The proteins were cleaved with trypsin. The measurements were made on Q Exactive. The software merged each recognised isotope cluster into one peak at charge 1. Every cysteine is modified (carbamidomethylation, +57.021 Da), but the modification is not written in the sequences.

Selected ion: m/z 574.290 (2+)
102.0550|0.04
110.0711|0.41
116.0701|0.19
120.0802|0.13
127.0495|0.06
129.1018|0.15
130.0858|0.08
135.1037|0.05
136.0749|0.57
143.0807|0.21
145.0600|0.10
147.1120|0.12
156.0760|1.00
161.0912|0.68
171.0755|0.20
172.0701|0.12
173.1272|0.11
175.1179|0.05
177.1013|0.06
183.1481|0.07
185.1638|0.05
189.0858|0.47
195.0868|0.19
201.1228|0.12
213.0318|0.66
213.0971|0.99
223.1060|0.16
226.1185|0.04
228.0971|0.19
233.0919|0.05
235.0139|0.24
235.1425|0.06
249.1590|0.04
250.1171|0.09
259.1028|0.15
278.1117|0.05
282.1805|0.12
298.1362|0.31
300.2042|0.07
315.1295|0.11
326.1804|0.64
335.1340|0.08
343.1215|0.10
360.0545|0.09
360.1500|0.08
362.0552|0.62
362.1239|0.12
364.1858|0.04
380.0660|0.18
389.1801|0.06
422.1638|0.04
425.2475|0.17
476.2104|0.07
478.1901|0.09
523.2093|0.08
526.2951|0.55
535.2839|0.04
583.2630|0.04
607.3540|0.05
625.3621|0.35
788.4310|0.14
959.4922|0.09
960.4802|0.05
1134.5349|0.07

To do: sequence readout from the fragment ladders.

Precursor (2+) at m/z 574.290: neutral mass 1146.565 Da.

The y-ion series, read from the C-terminus, with a start of 19.018 (water plus a proton):
y1 156.0760: +137.0582 = H
y2 213.0971: +57.0211 = G
y3 326.1804: +113.0833 = L/I
y4 425.2475: +99.0671 = V
y5 526.2951: +101.0476 = T
y6 625.3621: +99.0670 = V
y7 788.4310: +163.0689 = Y
y9 959.4922: +171.0612 = a gap (could be G + N, in either order)
Mass difference, last y ion to MH+: 188.08 = a gap (could be G + M, or S + T, in either order)

b series, N-terminal residue first, counted from a proton (1.007):
b2 189.0858: +188.0785 = a gap (could be G + M, or S + T, in either order)
b4 360.1500: +171.0642 = a gap (could be G + N, in either order)
b5 523.2093: +163.0593 = Y

Partial sequence: [188.0785][171.0642]YVTVLGH. Leu and Ile weigh the same, so both are written L.

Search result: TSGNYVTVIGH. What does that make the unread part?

188.0785 Da is TS, whose residues add up to 188.080.
171.0642 Da is GN, whose residues add up to 171.064.
The whole peptide comes to 1146.567 Da, against 1146.565 measured.

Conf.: 0.99
Explained peaks: 110.07 -> H immonium | 127.05 -> int(SG-H2O) | 136.07 -> Y immonium | 145.06 -> int(SG) | 156.08 -> y1 | 161.09 -> a2 | 171.08 -> b2-H2O | 172.07 -> int(GN) | 173.13 -> int(VT-CO) | 189.09 -> b2 | 195.09 -> y2-H2O | 201.12 -> int(VT) | 213.10 -> y2 | 228.10 -> b3-H2O | 250.12 -> int(NY-CO) | 259.10 -> int(SGN) | 278.11 -> int(NY) | 326.18 -> y3 | 335.13 -> int(GNY) | 343.12 -> b4-NH3 | 360.15 -> b4 | 364.19 -> int(YVT) | 422.16 -> int(SGNY) | 425.25 -> y4 | 523.21 -> b5 | 526.30 -> y5 | 607.35 -> y6-H2O | 625.36 -> y6 | 788.43 -> y7 | 959.49 -> y9